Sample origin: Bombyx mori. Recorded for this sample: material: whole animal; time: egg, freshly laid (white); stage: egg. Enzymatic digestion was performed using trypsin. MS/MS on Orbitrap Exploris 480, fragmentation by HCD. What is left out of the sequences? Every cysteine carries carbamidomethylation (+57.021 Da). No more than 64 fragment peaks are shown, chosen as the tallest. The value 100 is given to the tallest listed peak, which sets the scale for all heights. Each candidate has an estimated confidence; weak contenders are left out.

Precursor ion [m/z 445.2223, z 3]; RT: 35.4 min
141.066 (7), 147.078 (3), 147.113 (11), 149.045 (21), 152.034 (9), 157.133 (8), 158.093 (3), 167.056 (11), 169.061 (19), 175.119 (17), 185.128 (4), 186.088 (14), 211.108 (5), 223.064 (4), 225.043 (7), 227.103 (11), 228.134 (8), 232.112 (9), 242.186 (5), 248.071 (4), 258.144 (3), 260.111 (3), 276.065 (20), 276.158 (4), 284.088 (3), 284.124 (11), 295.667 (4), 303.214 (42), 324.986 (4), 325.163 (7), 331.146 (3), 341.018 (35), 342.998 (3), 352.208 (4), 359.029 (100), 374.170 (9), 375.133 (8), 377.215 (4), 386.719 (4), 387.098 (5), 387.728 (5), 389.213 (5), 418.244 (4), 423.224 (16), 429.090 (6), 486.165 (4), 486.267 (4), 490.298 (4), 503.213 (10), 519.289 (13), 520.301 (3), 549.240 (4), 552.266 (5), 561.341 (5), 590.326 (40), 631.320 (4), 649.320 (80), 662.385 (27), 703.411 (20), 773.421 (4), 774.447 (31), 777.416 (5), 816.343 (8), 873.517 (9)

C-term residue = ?
Residue: arginine (R).

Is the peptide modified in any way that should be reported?
None.

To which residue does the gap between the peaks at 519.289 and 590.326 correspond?
A residue mass of 71.037, that of alanine (A), matches the observed gap of 71.037.

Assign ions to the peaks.
y1 = 175.119, y2 = 303.214, y3 = 418.244, y4 = 519.289, y5 = 590.326, y5²⁺ = 295.667, y6 = 703.411, y6²⁺ = 352.208, y7 = 774.447, y7²⁺ = 387.728, y8 = 873.517, b2 = 186.088, b2-NH3 = 169.061, b3-NH3 = 284.088, a2 = 158.093, internal CVA = 331.146, internal DCV = 375.133

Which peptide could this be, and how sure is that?
GQDCVAIATDKR
Reliability: high
Alternative assignments: none

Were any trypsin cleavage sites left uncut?
The peptide has 1, after K11.